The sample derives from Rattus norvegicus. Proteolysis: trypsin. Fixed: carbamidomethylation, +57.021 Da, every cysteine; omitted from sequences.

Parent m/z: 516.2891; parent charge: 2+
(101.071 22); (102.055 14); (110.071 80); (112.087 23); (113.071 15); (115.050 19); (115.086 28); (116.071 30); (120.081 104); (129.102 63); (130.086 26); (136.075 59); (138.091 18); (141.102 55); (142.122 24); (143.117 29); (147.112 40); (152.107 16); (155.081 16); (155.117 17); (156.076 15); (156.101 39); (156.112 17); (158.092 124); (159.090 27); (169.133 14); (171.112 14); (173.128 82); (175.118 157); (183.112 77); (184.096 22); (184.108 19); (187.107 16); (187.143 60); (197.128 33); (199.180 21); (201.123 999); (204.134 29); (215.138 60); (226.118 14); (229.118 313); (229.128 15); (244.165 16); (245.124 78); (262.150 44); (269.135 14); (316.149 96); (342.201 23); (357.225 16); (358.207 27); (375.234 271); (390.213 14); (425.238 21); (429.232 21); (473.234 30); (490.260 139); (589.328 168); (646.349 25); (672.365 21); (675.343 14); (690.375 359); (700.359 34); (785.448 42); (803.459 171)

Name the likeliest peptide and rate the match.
{"DLLTVDLSR": 0.99}

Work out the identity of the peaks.
201.123 a2, 690.375 y6, 229.118 b2, 375.234 y3, 803.459 y7, 589.328 y5, 175.118 y1, 490.260 y4, 158.092 y1-NH3, 316.149 internal-TVD, 245.124 y2-NH3, 215.138 internal-LT, 187.143 internal-LT-CO, 262.150 y2, 785.448 y7-H2O, 197.128 internal-LT-H2O, 473.234 y4-NH3, 358.207 y3-NH3, 342.201 b3, 112.087 immonium R-NH3, 425.238 b4-H2O, 429.232 internal-LTVD, 672.365 y6-H2O, 357.225 y3-H2O

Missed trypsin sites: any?
None were missed.

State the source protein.
Extracellular matrix protein 1 (Ecm1, Q62894), residues 430 to 438.

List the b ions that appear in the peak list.
b2 and b3.